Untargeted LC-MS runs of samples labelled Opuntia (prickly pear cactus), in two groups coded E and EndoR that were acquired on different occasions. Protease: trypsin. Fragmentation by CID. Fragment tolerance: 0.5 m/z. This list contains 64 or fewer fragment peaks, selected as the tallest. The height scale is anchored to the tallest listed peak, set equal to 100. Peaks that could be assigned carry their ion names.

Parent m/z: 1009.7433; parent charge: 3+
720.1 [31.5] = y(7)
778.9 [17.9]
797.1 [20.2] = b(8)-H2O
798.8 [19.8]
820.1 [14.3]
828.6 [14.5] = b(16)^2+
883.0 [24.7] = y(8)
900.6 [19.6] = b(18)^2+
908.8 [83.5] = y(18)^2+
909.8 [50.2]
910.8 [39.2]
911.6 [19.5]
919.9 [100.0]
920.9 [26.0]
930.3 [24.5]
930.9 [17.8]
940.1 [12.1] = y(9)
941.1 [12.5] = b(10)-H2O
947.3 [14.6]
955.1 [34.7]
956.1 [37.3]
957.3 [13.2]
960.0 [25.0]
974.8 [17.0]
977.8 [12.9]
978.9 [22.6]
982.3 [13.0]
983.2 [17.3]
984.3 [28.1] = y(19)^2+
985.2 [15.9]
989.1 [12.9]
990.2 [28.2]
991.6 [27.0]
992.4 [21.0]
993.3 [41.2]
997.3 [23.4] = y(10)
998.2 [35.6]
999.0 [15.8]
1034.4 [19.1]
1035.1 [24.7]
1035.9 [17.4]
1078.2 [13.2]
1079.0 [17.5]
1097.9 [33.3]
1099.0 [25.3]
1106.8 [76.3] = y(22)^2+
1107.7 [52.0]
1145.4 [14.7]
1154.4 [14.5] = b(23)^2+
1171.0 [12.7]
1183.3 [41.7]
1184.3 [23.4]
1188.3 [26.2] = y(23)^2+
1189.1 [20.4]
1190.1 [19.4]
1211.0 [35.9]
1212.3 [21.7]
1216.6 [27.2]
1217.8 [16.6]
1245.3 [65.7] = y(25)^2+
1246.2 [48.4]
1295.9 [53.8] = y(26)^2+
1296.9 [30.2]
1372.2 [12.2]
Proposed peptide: YGSETGGYGSTEPGQYGSETGGYGSTEGNR plus a sodium ion in place of a proton (+21.982 Da), site not determined
Posterior probability: 0.40
Competing matches: another sequence or form 0.60
Measured neutral mass: 3026.208 Da